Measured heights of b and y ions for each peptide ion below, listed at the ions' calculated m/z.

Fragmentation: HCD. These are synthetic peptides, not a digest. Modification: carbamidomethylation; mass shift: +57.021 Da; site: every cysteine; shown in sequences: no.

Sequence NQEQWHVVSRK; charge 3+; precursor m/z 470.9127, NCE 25
147.113: 50 = y1
243.109: 170 = b2
294.695: 20 = y5(2+)
363.224: 70 = y6(2+)
372.151: 30 = b3
390.246: 40 = y3
412.178: 30 = b6(2+)
456.264: 180 = y7(2+)
489.314: 130 = y4
520.293: 280 = y8(2+)
584.815: 999 = y9(2+)
588.383: 110 = y5
648.844: 110 = y10(2+)
725.442: 40 = y6
911.521: 20 = y7

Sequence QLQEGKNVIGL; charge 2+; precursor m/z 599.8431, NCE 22
132.102: 188 = y1
189.123: 999 = y2
242.150: 458 = b2
302.207: 517 = y3
370.208: 212 = b3
449.243: 635 = b8(2+)
479.272: 153 = y9(2+)
499.251: 141 = b4
505.785: 705 = b9(2+)
534.296: 329 = b10(2+)
556.273: 59 = b5
684.367: 59 = b6
700.435: 411 = y7
798.410: 82 = b7
829.478: 458 = y8
897.479: 694 = b8
957.536: 670 = y9
1010.563: 388 = b9
1067.584: 71 = b10

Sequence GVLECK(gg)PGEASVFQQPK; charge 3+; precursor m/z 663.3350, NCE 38
147.113: 140 = y1
157.097: 519 = b2
244.166: 919 = y2
270.181: 280 = b3
324.179: 60 = y5(2+)
372.224: 200 = y3
399.224: 60 = b4
500.283: 230 = y4
559.254: 50 = b5
594.306: 90 = y11(2+)
647.351: 999 = y5
715.375: 50 = y12(2+)
746.420: 280 = y6
801.392: 60 = b6
833.452: 460 = y7
904.489: 290 = y8
1033.531: 70 = y9
1090.553: 170 = y10
1187.605: 899 = y11

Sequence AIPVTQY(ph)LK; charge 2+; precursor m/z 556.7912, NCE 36
147.113: 60 = y1
185.128: 60 = b2
260.197: 30 = y2
464.731: 280 = y7(2+)
503.227: 190 = y3
631.285: 90 = y4
732.333: 999 = y5
831.401: 300 = y6
928.454: 260 = y7

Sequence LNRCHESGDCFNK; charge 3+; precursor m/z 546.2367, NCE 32
147.113: 270 = y1
228.134: 40 = b2
261.156: 290 = y2
341.166: 599 = b5(2+)
384.235: 110 = b3
405.687: 899 = b6(2+)
408.224: 120 = y3
414.171: 10 = y7(2+)
449.203: 360 = b7(2+)
477.714: 110 = b8(2+)
478.693: 40 = y8(2+)
535.228: 899 = b9(2+)
544.266: 140 = b4
547.222: 30 = y9(2+)
568.255: 300 = y4
615.243: 999 = b10(2+)
627.237: 10 = y10(2+)
681.325: 519 = b5
683.282: 50 = y5
688.777: 210 = b11(2+)
705.288: 80 = y11(2+)
740.303: 270 = y6
745.799: 250 = b12(2+)
762.309: 280 = y12(2+)
810.368: 160 = b6
827.335: 729 = y7
897.400: 40 = b7
954.421: 30 = b8
956.378: 240 = y8
1069.448: 150 = b9
1229.479: 20 = b10